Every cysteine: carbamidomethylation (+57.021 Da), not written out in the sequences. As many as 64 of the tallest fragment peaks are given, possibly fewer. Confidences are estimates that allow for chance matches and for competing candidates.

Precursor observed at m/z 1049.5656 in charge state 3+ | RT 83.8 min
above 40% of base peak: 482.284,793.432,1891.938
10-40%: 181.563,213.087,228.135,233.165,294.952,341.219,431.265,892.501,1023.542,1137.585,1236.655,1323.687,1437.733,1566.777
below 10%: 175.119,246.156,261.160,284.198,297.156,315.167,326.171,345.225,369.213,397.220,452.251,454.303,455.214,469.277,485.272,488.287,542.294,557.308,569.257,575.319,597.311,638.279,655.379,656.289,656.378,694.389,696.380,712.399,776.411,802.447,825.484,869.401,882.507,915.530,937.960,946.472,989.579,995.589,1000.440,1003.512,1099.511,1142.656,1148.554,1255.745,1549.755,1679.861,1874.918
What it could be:
1. FLK[Acetyl]GSVQLGK[Acetyl]IPDIENSVNMVPVDHVAR, probability 90%
Chemical formula: C140H228N38O42S
Theoretical neutral mass: 3145.6594 Da
Mass error: +4.9 ppm
Organism: Saccharomyces cerevisiae
Explained peaks: 793.432: y7, 1891.938: y17, 482.284: y4, 1137.585: y10, 431.265: b3, 892.501: y8, 341.219: int(LK[Acetyl]G), 1023.542: y9, 228.135: int(K[Acetyl]G), 1566.777: y14, 1437.733: y13, 1323.687: y12, 233.165: a2, 213.087: int(PD), 1236.655: y11, 946.472: y17^2, 326.171: int(IPD), 455.214: int(PDIE), 656.378: b6-H2O, 1874.918: y17-NH3, 397.220: y7^2, 569.257: int(PDIEN), 597.311: y5, 915.530: b8, 1142.656: b10, 1679.861: y15, 315.167: int(K[Acetyl]GS), 469.277: int(QLGK[Acetyl]), 802.447: b7, 1255.745: b11, 776.411: y7-NH3, 297.156: int(K[Acetyl]GS-H2O), 656.289: int(PDIENS), 488.287: b4, 454.303: int(LGK[Acetyl]I), 345.225: y3, 261.160: b2, 937.960: y17-NH3^2, 175.119: y1, 1549.755: y14-NH3, 284.198: int(LK[Acetyl]), 575.319: b5, 696.380: y6, 557.308: b5-H2O, 246.156: y2

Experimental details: Biological source: Saccharomyces cerevisiae. Sample conditions: material: cells; medium: medium lacking leucine and uracil. Enzymatic digestion was performed using trypsin. Instrument and fragmentation method: Orbitrap Eclipse, HCD.